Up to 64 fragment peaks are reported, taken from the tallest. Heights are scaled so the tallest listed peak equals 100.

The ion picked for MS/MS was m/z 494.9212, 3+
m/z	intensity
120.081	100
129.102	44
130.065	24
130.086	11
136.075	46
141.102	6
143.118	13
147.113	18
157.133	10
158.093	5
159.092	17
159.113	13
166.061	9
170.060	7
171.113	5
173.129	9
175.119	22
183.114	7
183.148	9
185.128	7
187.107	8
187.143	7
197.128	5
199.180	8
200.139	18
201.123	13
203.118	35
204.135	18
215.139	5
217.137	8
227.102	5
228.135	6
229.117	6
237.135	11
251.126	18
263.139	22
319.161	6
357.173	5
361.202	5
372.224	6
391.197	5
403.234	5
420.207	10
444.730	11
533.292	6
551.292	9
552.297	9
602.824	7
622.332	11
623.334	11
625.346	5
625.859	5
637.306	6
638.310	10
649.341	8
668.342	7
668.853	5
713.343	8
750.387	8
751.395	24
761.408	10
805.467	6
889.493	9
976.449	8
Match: none found

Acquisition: The proteins were cleaved with trypsin. Spectra were recorded on Q Exactive HF using HCD fragmentation.